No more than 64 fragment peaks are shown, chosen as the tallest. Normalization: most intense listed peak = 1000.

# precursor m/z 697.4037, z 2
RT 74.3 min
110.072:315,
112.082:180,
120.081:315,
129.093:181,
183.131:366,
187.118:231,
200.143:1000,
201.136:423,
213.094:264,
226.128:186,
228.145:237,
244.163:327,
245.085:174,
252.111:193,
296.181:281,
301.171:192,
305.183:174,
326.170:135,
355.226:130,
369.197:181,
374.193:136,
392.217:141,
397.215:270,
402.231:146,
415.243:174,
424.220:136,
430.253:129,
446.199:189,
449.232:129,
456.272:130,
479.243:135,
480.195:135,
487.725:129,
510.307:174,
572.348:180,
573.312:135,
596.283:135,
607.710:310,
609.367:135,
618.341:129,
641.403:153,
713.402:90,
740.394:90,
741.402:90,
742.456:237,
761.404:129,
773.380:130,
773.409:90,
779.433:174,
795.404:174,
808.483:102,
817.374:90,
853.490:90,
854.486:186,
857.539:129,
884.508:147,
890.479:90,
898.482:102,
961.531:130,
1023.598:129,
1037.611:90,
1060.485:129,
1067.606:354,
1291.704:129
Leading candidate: NIVPDIAVLGTGPK, 90%
Formula: C63H108N16O19; Monoisotopic mass: 1392.7977 Da; Error: -3.5 ppm; Intensity explained: 19%; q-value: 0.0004; From protein: Gamma-glutamyl phosphate reductase (proA, P0C1E0); Protein's organism: Corynebacterium glutamicum; Residues whose order the peaks leave open: N1-V3, P4-I6, A7-V8, L9-G10, T11-G12, P13-K14
Peak assignments:
110.072:315 = ?,
112.082:180 = ?,
120.081:315 = ?,
129.093:181 = ?,
183.131:366 = ?,
187.118:231 = ?,
200.143:1000 = a2,
201.136:423 = ?,
213.094:264 = ?,
226.128:186 = ?,
228.145:237 = ?,
244.163:327 = y2,
245.085:174 = ?,
252.111:193 = ?,
296.181:281 = ?,
301.171:192 = ?,
305.183:174 = ?,
326.170:135 = ?,
355.226:130 = ?,
369.197:181 = ?,
374.193:136 = ?,
392.217:141 = ?,
397.215:270 = ?,
402.231:146 = y4,
415.243:174 = ?,
424.220:136 = ?,
430.253:129 = ?,
446.199:189 = ?,
449.232:129 = ?,
456.272:130 = ?,
479.243:135 = ?,
480.195:135 = ?,
487.725:129 = ?,
510.307:174 = ?,
572.348:180 = y6,
573.312:135 = ?,
596.283:135 = ?,
607.710:310 = ?,
609.367:135 = ?,
618.341:129 = ?,
641.403:153 = ?,
713.402:90 = ?,
740.394:90 = ?,
741.402:90 = ?,
742.456:237 = y8,
761.404:129 = ?,
773.380:130 = ?,
773.409:90 = ?,
779.433:174 = ?,
795.404:174 = ?,
808.483:102 = ?,
817.374:90 = ?,
853.490:90 = ?,
854.486:186 = ?,
857.539:129 = ?,
884.508:147 = ?,
890.479:90 = ?,
898.482:102 = ?,
961.531:130 = ?,
1023.598:129 = ?,
1037.611:90 = ?,
1060.485:129 = ?,
1067.606:354 = y11,
1291.704:129 = ?

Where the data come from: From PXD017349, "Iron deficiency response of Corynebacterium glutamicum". The sample derives from Corynebacterium glutamicum ATCC 13032. Conditions of this sample: strain: ATCC 13032; genotype: wild type; material: cells; medium: glucose minimal medium; time: late exponential phase; treatment: regular iron; dose: 36 µM iron. For digestion, trypsin was used. Source instrument: TripleTOF 6600.